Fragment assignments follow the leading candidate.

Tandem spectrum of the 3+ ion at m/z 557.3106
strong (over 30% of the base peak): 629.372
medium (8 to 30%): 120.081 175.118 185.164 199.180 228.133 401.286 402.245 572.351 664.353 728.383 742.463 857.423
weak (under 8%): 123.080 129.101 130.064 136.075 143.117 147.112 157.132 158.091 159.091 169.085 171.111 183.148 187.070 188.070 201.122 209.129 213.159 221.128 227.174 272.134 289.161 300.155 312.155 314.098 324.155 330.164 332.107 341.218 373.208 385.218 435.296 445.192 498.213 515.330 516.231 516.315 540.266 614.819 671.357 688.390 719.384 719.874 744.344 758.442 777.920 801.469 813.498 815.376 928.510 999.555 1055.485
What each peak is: 175.118 [y1+]; 289.161 [y2+]; 402.245 [y3+]; 515.330 [y4+]; 572.351 [y5+]; 629.372 [y6+]; 742.463 [y7+]; 813.498 [y8+]; 928.510 [y9+]; 999.555 [y10+]; 227.174 [b2+]; 671.357 [b6+]; 857.423 [b8+]; 158.091 [y1-NH3+]; 272.134 [y2-NH3+]; 385.218 [y3-NH3+]; 540.266 [b5-H2O+]; 199.180 [a2+]; 143.117 [LG-CO internal]; 171.111 [LG internal]; 187.070 [AD internal]; 228.133 [LN internal]; 300.155 [LAD internal]; 312.155 [SEL-H2O internal]; 314.098 [DSE-H2O internal]; 330.164 [SEL internal]; 332.107 [DSE internal]; 341.218 [LLN internal]; 445.192 [LDSE internal]
Candidate sequences:
1. LLDSELADALGGLLNR (secure)
Chemical formula: C72H124N20O25; Explained intensity: 61%; Bond coverage: 11 of 15; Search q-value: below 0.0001; Source protein: Methionine--tRNA ligase, mitochondrial (Mars2, Q499X9); Position in protein: 387-402; Taxon: Mus musculus; Precursor neutral mass: 1668.910 Da; Order not fixed by the main ion series: D3-L6

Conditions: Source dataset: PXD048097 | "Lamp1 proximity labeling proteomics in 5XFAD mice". Material from Mus musculus was analysed. Sample details: treatment: proximity labeling with Lamp1 bait. Cleavage enzyme: trypsin. Which instrument and fragmentation? Q Exactive and HCD.